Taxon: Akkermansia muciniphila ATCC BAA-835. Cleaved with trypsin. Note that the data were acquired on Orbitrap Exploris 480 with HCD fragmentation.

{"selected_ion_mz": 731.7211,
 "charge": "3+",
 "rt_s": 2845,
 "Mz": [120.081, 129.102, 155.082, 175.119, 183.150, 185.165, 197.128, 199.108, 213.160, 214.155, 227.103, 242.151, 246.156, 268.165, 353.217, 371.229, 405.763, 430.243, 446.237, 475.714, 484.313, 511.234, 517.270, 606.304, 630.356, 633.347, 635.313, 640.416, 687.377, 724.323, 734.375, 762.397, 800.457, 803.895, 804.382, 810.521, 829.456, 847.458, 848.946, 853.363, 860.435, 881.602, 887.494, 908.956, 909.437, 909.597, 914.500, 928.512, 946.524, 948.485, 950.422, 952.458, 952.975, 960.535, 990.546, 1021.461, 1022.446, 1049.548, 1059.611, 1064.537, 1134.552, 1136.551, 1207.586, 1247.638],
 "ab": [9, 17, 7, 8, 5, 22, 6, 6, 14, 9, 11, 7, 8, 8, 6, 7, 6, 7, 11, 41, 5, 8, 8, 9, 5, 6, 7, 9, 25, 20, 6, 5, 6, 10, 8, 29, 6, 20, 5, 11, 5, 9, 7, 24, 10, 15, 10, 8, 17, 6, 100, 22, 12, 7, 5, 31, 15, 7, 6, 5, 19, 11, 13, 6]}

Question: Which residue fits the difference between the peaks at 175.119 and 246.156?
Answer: Gap: 71.037 | Match: alanine (A) | Residue mass: 71.037

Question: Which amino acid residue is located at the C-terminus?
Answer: Arginine, written R.

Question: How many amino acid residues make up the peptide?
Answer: 20 residues.

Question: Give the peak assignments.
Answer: 950.422 is y8, 475.714 is y8++, 1021.461 is y9, 185.165 is a2, 847.458 is b8, 724.323 is y6, 1134.552 is y10, 946.524 is b9, 213.160 is b2, 446.237 is y4, 853.363 is y7, 227.103 is internal PE, 120.081 is immonium F, 175.119 is y1, 511.234 is y9++, 246.156 is y2, 928.512 is b9-H2O, 371.229 is b4, 199.108 is internal PE-CO, 1247.638 is y11, 1059.611 is b10, 353.217 is b4-H2O, 484.313 is b5

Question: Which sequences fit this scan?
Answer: VLSAIFTDVIIAPEYDAEAR (very high, 99%)
Probable second peptide in the scan: QLPASPPWEGVAASLGLSPSAR [z=3] - 242.151 is b2, 430.243 is y4, 517.270 is y5, 630.356 is y6, 687.377 is y7, 800.457 is y8, 887.494 is y9